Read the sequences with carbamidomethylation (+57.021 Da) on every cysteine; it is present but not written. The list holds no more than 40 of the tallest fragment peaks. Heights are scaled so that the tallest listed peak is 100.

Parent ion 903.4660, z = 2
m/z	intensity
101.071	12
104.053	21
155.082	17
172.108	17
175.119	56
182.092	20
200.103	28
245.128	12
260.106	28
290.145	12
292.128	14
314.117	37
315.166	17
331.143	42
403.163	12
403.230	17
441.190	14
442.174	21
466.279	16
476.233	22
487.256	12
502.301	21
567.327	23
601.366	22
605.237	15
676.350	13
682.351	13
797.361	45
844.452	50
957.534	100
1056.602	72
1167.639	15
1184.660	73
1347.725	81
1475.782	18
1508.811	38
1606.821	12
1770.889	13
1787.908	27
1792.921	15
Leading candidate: QAMQYQVLNEVVIDR, high, 99%
Modified residues: none; Chemical formula: C78H128N22O25S; Mass error: +1.8 ppm; Bonds covered: 12 of 14; Residues whose order the peaks leave open: Q1-A2, N9-E10
Annotated peaks:
101.071	12	a1
104.053	21	immonium M
155.082	17	unassigned
172.108	17	a2
175.119	56	y1
182.092	20	b2-H2O
200.103	28	b2
245.128	12	unassigned
260.106	28	internal MQ
290.145	12	y2
292.128	14	internal QY
314.117	37	b3-NH3
315.166	17	unassigned
331.143	42	b3
403.163	12	unassigned
403.230	17	y3
441.190	14	b4-H2O
442.174	21	b4-NH3
466.279	16	unassigned
476.233	22	unassigned
487.256	12	unassigned
502.301	21	y4
567.327	23	unassigned
601.366	22	y5
605.237	15	b5-NH3
676.350	13	unassigned
682.351	13	unassigned
797.361	45	unassigned
844.452	50	y7
957.534	100	y8
1056.602	72	y9
1167.639	15	y10-NH3
1184.660	73	y10
1347.725	81	y11
1475.782	18	y12
1508.811	38	unassigned
1606.821	12	y13
1770.889	13	unassigned
1787.908	27	unassigned
1792.921	15	unassigned

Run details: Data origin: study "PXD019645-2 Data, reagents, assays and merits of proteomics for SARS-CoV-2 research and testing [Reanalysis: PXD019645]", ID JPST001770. Cleaved with trypsin. The data come from Orbitrap Fusion Lumos.